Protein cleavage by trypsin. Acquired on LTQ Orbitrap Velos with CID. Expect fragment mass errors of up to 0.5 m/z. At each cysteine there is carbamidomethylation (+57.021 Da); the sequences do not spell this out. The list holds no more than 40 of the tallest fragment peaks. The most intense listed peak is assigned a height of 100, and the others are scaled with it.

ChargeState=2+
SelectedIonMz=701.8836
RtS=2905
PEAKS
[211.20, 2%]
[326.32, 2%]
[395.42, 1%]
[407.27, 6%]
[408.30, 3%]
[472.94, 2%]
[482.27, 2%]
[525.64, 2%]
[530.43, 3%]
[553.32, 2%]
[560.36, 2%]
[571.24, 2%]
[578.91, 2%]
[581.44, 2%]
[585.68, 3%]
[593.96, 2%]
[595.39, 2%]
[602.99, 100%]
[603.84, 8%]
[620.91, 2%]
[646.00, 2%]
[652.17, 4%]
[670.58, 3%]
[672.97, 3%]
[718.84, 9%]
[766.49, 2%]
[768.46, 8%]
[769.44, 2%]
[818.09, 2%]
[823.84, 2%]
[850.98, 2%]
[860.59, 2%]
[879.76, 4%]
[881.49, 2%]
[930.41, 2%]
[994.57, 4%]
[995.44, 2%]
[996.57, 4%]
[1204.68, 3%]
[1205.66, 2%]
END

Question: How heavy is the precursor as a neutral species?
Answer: 1401.753 Da, which is the difference m/z − 1.00728 multiplied by 2.

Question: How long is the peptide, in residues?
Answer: The peptide has 13 residues.

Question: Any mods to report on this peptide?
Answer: No modifications to list.

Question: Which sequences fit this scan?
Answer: VVPIDSSANLPYK
Probability: 99%

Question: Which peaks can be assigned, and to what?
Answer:
y_3: 407.27
y_11-H2O++: 593.96
y_11++: 602.99
y_9: 994.57
y_9 isotope: 995.44
b_10: 996.57
y_11: 1204.68
y_11 isotope: 1205.66

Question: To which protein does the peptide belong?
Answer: Uncharacterized protein (A0A8D1E8J2), residues 131 to 143.